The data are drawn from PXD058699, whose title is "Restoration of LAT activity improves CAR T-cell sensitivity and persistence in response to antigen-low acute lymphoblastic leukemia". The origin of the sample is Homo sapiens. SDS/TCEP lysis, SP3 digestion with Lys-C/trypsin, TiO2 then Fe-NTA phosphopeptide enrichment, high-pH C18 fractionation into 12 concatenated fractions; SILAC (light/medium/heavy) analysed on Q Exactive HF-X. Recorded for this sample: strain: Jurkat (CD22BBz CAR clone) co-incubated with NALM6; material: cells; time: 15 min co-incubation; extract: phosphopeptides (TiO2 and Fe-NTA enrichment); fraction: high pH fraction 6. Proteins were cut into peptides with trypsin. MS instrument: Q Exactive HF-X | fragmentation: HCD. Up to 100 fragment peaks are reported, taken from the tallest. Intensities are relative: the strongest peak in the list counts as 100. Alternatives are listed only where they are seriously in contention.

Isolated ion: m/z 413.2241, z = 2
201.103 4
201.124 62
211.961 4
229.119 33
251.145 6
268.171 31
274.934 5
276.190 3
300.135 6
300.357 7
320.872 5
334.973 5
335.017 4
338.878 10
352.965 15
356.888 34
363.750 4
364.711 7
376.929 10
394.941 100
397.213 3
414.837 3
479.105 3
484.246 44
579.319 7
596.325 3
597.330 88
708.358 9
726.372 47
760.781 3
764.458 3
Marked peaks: 268.171 (y2), 397.213 (y3), 484.246 (y4), 597.330 (y5), 726.372 (y6), 229.119 (b2), 251.145 (y2-17), 579.319 (y5-18), 708.358 (y6-18), 201.124 (a2)
Call: VELSESR(+6.02)
Assignment confidence: 0.99
Monoisotopic mass: 824.4335 Da
Explained intensity: 58%
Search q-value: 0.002
Species: Homo sapiens
Order not fixed by the main ion series: S6-R7